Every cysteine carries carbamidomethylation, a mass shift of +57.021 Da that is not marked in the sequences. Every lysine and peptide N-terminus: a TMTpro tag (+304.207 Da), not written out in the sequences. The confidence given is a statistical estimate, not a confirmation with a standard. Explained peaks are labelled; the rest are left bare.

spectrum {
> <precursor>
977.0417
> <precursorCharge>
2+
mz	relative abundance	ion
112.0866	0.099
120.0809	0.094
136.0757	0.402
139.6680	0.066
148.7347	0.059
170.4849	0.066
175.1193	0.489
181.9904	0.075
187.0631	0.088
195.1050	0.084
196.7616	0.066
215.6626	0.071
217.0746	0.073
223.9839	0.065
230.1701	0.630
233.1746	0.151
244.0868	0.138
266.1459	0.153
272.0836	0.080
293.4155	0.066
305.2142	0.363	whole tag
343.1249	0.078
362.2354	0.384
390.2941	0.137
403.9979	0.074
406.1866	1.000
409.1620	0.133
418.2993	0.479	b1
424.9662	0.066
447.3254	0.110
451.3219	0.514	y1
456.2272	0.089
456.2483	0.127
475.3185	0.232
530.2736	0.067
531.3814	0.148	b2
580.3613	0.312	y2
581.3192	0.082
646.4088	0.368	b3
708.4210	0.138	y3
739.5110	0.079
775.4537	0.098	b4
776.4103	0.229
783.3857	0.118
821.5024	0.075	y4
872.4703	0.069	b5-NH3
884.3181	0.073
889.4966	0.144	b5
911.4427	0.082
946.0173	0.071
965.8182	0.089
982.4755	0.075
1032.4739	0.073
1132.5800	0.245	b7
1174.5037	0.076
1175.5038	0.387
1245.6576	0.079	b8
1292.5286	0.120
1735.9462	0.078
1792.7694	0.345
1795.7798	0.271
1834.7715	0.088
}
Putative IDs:
* LLDENENLQEK (confidence 0.99)
Modified residues: only the fixed ones
Elemental formula: C72[13C]14H143N17[15N]4O29
Theoretical neutral mass: 1952.0712 Da
Precursor error: -1.2 ppm
Matched intensity: 28%
Cleavages seen: 9 of 10
Organism: Homo sapiens
Observed mass: 1952.069 Da
Stretches of unproven order: E6-N7

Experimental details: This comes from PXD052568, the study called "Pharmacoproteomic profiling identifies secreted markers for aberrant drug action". This one is from Homo sapiens. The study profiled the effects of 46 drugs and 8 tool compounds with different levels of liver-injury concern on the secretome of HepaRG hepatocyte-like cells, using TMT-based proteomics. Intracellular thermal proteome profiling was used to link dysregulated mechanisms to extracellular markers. Conditions of this sample: strain: HepaRG. Proteins were cut into peptides with trypsin.